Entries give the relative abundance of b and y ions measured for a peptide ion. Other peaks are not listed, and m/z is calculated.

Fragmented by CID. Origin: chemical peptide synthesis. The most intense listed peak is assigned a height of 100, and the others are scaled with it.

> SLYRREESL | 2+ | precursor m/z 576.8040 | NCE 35
201.12	1	b2
219.13	2	y2
260.65	1	b4^2
317.16	1	y5^2
338.70	2	b5^2
348.18	1	y3
364.19	1	b3
395.21	1	y6^2
403.22	7	b6^2
467.74	19	b7^2
476.75	8	y7^2
477.22	8	y4
511.26	5	b8^2
520.29	100	b4
533.29	1	y8^2
633.32	2	y5
676.39	1	b5
789.42	1	y6
805.43	1	b6
952.48	1	y7

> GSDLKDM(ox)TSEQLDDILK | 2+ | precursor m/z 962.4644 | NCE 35
373.17	18	b4
373.28	18	y3
432.69	1	b8^2
476.21	1	b9^2
487.26	1	y8^2
488.31	25	y4
501.27	4	b5
581.30	1	y10^2
603.33	13	y5
616.29	15	b6
661.30	2	b12^2
712.33	1	y12^2
716.42	13	y6
718.81	2	b13^2
763.33	7	b7
776.33	24	b14^2
776.38	24	y13^2
832.87	100	b15^2
832.92	100	y14^2
844.48	14	y7
864.38	6	b8
889.41	6	b16^2
890.44	13	y15^2
933.95	10	y16^2
951.41	2	b9
973.52	9	y8
1060.55	29	y9
1080.45	11	b10
1161.60	27	y10
1208.51	8	b11
1308.64	23	y11
1321.59	7	b12
1423.66	52	y12
1436.62	21	b13
1551.65	21	b14
1551.76	21	y13
1664.73	10	b15
1664.84	10	y14
1777.82	6	b16
1779.87	1	y15

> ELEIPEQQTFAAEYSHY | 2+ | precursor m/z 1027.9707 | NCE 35
319.14	1	y2
372.18	11	b3
406.17	1	y3
485.26	8	b4
544.74	1	y9^2
569.24	6	y4
582.31	1	b5
672.80	1	y11^2
698.28	8	y5
711.36	1	b6
769.32	9	y6
785.84	88	y13^2
839.41	2	b7
840.35	13	y7
842.39	27	y14^2
906.91	4	y15^2
937.43	2	b16^2
967.47	3	b8
987.42	7	y8
1068.52	2	b9
1088.47	8	y9
1215.59	4	b10
1216.53	8	y10
1286.63	3	b11
1344.59	4	y11
1357.66	4	b12
1473.63	2	y12
1486.71	4	b13
1570.68	100	y13
1649.77	1	b14
1683.76	4	y14
1736.80	1	b15
1812.81	1	y15
1873.86	1	b16

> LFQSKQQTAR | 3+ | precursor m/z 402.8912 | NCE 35
174.11	1	y3^2
175.12	2	y1
246.16	1	y2
261.16	29	b2
302.16	1	y5^2
347.20	4	y3
366.21	5	y6^2
366.71	5	b6^2
389.22	6	b3
409.73	12	y7^2
430.73	1	b7^2
473.76	100	y8^2
476.25	2	b4
481.26	1	b8^2
516.78	1	b9^2
547.29	32	y9^2
603.32	4	y5
604.35	2	b5
731.42	1	y6
732.40	1	b6
818.45	1	y7
860.46	1	b7

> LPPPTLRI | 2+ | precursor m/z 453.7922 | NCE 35
132.10	1	y1
211.14	26	b2
288.20	1	y2
300.20	1	y5^2
308.20	3	b3
348.72	68	y6^2
388.24	1	b7^2
397.25	66	y7^2
401.29	1	y3
405.25	1	b4
502.33	1	y4
506.30	1	b5
599.39	7	y5
619.38	1	b6
696.44	100	y6
775.48	1	b7
793.49	1	y7

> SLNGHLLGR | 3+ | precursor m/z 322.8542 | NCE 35
173.12	28	y3^2
175.12	1	y1
201.12	11	b2
229.66	1	y4^2
232.14	1	y2
255.13	1	b5^2
298.19	4	y5^2
311.67	2	b6^2
315.17	1	b3
326.70	1	y6^2
345.22	2	y3
368.21	1	b7^2
372.19	1	b4
383.72	100	y7^2
440.26	3	y8^2
458.31	2	y4
509.25	1	b5
595.37	1	y5
622.33	1	b6
652.39	1	y6

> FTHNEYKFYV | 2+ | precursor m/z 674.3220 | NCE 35
249.12	1	b2
281.15	10	y2
386.18	4	b3
428.22	5	y3
460.72	3	b7^2
500.23	6	b4
534.25	16	b8^2
550.26	65	y8^2
556.31	11	y4
600.79	6	y9^2
615.78	100	b9^2
629.27	18	b5
719.38	8	y5
792.33	14	b6
848.42	4	y6
920.43	13	b7
962.46	10	y7
1067.49	13	b8
1099.52	3	y8
1200.57	1	y9
1230.56	1	b9

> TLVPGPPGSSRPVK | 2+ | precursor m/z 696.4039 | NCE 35
215.14	3	b2
314.21	1	b3
343.23	1	y3
411.26	1	b4
414.24	1	y8^2
462.77	15	y9^2
468.28	1	b5
491.28	3	y10^2
499.34	1	y4
525.29	1	b11^2
539.80	100	y11^2
565.33	1	b6
586.37	1	y5
589.34	14	y12^2
623.35	1	b13^2
645.88	1	y13^2
662.39	1	b7
673.40	2	y6
719.41	1	b8
730.42	1	y7
806.44	1	b9
827.47	2	y8
893.47	1	b10
924.53	3	y9
981.55	2	y10
1049.57	1	b11
1078.60	19	y11
1146.63	1	b12
1177.67	1	y12
1245.69	2	b13

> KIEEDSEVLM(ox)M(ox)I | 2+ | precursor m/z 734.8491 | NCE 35
242.19	2	b2
279.14	22	y2
371.23	4	b3
416.19	1	b7^2
426.17	49	y3
500.27	6	b4
522.27	2	b9^2
539.26	70	y4
595.78	16	b10^2
615.30	12	b5
638.33	27	y5
669.30	68	b11^2
767.37	5	y6
831.37	28	b7
854.40	9	y7
930.44	100	b8
969.43	5	y8
1043.53	70	b9
1098.47	8	y9
1190.56	39	b10
1227.51	5	y10
1337.60	1	b11
1340.60	1	y11

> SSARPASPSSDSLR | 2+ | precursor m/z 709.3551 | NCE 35
246.11	1	b3
288.20	1	y2
329.17	1	b7^2
375.24	60	y3
381.19	1	y7^2
402.21	25	b4
421.21	1	b9^2
460.23	1	y9^2
490.26	2	y4
499.26	1	b5
508.75	6	y10^2
565.76	3	b12^2
570.30	6	b6
577.29	2	y5
586.80	4	y11^2
622.30	6	b13^2
622.32	6	y12^2
657.33	11	b7
664.33	2	y6
754.38	1	b8
761.38	15	y7
841.42	4	b9
848.41	8	y8
919.45	2	y9
928.45	3	b10
1016.50	82	y10
1043.48	100	b11
1130.51	7	b12
1172.60	1	y11
1243.59	13	b13
1243.64	13	y12
1330.67	1	y13